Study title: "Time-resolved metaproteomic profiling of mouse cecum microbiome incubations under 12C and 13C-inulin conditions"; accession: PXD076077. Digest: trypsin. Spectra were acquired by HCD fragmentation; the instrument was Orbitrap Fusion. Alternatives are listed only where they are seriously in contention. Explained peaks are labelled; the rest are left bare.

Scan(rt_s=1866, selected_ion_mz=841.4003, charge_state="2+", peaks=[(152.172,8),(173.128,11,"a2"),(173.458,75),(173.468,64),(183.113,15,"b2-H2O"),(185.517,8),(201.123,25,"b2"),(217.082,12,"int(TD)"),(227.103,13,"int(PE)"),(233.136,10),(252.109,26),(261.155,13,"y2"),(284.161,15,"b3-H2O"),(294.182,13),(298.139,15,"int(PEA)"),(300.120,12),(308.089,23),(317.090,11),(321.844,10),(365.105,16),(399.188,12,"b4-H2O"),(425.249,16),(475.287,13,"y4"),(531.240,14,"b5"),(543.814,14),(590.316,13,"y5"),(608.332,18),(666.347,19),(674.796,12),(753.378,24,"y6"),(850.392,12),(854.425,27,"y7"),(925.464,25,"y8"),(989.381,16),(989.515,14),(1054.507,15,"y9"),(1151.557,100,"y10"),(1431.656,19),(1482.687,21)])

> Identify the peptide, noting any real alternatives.
VTTDNPEATYDTLNK (confidence 0.99)

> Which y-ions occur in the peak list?
y2, y4, y5, y6, y7, y8, y9 and y10.

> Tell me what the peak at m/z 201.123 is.
The ion b2 accounts for m/z 201.123: the first 2 residues (VT), charge 1+.